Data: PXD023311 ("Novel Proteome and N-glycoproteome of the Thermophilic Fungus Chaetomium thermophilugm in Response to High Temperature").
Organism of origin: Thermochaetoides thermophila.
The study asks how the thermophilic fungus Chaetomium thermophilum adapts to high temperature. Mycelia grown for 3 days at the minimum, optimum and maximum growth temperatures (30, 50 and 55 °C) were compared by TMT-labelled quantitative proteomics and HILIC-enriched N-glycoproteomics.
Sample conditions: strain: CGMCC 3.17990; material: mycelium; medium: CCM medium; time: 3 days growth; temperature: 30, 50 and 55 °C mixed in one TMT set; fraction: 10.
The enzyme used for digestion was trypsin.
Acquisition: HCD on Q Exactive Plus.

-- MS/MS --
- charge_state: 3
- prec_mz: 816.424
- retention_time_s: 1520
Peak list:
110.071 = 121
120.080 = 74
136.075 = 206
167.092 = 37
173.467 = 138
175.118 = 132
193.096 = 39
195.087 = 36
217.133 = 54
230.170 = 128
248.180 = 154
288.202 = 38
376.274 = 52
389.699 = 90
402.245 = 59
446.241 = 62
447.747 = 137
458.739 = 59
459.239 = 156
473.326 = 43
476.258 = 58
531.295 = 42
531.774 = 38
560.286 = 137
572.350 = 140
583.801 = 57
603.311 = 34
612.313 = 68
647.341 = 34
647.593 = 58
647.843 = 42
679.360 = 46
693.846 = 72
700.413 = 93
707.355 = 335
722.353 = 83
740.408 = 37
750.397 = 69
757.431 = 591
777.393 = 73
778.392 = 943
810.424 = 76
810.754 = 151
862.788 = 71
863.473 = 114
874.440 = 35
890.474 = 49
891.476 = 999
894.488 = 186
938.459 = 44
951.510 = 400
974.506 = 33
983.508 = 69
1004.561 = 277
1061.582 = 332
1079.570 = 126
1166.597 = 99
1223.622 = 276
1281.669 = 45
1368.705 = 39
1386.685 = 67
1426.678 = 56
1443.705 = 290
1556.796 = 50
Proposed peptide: [+229.1629]-NDTFALIGYGSQGHGQGLNLR
ID confidence: confident, 99%
Theoretical neutral mass: 2446.2556 Da
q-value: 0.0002
From protein: Ketol-acid reductoisomerase, mitochondrial (CTHT_0051680, G0SDG3)
Location: 86-106
Neutral mass: 2446.250 Da
Residues whose order the peaks leave open: N1-D2, G17-L18
Assigned peaks: {"imm(H)": 110.071, "imm(F)": 120.080, "imm(Y)": 136.075, "internal GH-CO": 167.092, "y1": 175.118, "internal GH": 195.087, "whole tag": 230.170, "y2": 288.202, "y3": 402.245, "y8++": 447.747, "b2": 459.239, "y9++": 476.258, "y10-NH3++": 531.774, "b3": 560.286, "y5": 572.350, "y11++": 583.801, "y12-H2O++": 603.311, "y12++": 612.313, "a4": 679.360, "y13++": 693.846, "y6": 700.413, "b4": 707.355, "y14++": 722.353, "y7-NH3": 740.408, "a5": 750.397, "y7": 757.431, "b5": 778.392, "precursor-H2O+++": 810.424, "precursor-NH3+++": 810.754, "b15++": 874.440, "b6": 891.476, "y8": 894.488, "b16++": 938.459, "y9": 951.510, "b7": 1004.561, "b8": 1061.582, "y10": 1079.570, "y11": 1166.597, "y12": 1223.622, "b10": 1281.669, "b11": 1368.705, "y13": 1386.685, "y14-NH3": 1426.678, "y14": 1443.705, "y15": 1556.796}